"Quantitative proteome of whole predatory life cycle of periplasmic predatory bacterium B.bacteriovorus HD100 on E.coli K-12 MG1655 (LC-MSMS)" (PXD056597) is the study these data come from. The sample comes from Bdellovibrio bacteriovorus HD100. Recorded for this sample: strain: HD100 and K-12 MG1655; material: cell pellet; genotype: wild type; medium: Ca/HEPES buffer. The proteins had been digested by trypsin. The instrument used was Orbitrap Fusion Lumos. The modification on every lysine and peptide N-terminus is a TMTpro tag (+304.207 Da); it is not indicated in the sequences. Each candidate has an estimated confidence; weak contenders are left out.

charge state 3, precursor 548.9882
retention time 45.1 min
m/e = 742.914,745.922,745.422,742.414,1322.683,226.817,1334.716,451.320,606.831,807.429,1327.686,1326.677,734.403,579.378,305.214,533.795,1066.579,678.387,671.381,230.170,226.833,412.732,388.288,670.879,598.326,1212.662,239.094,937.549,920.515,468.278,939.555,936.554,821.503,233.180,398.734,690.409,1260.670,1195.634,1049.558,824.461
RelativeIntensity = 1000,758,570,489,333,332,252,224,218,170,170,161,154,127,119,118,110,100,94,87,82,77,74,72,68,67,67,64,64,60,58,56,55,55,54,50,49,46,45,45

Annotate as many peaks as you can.
451.320 = y1; 579.378 = y2; 821.503 = y4; 468.278 = b1; 824.461 = b4; 412.732 = b4++; 937.549 = b5; 1066.579 = b6; 533.795 = b6++; 690.409 = y3-H2O; 678.387 = b3-NH3; 807.429 = b4-NH3; 920.515 = b5-NH3; 1049.558 = b6-NH3; 305.214 = cleaved tag

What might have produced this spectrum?
YRAELEQK
ID confidence: very strong, 99%

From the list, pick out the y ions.
y1, y2 and y4.